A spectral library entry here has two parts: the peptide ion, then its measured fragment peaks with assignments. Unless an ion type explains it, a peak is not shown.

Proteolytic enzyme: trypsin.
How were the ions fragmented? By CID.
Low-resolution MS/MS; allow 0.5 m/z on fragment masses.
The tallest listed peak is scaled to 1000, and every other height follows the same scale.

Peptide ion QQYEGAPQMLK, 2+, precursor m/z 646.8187
239.20 -> 112 <b2-H2O>
260.32 -> 54 <y2>
391.44 -> 176 <y3>
402.31 -> 74 <b3-H2O>
403.25 -> 304 <b3-NH3>
404.24 -> 52 <b3-NH3 M+1>
518.92 -> 199 <y9(2+)>
659.34 -> 253 <b6-H2O>
687.46 -> 159 <y6>
744.44 -> 1000 <y7>
745.45 -> 185 <y7 M+1>
855.38 -> 62 <y8-H2O>
873.50 -> 365 <y8>
874.50 -> 86 <y8 M+1>
884.47 -> 179 <b8-H2O>
1015.46 -> 167 <b9-H2O>
1019.44 -> 40 <y9-NH3>
1036.56 -> 434 <y9>
1037.55 -> 117 <y9 M+1>
1128.57 -> 133 <b10-H2O>
Confidence: 99%

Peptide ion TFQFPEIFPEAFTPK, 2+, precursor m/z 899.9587
377.27 -> 76 <b3>
496.21 -> 31 <a4>
506.23 -> 22 <b4-H2O>
524.21 -> 159 <b4>
563.32 -> 22 <y5>
621.33 -> 13 <b5>
638.51 -> 104 <y11(2+)>
712.08 -> 114 <y12(2+)>
767.16 -> 186 <y13-H2O(2+)>
771.39 -> 33 <y7-H2O>
936.51 -> 280 <y8>
937.49 -> 82 <y8 M+1>
992.48 -> 35 <b8-H2O>
1010.48 -> 96 <b8>
1011.53 -> 34 <b8 M+1>
1049.55 -> 61 <y9>
1050.65 -> 17 <y9 M+1>
1178.60 -> 37 <y10>
1179.56 -> 18 <y10 M+1>
1257.73 -> 21 <y11-H2O>
1275.66 -> 1000 <y11>
1276.66 -> 447 <y11 M+1>
1422.73 -> 129 <y12>
1423.73 -> 80 <y12 M+1>
1454.72 -> 28 <b12>
1455.74 -> 14 <b12 M+1>
1555.87 -> 22 <b13>
1556.82 -> 16 <b13 M+1>
Confidence: 99%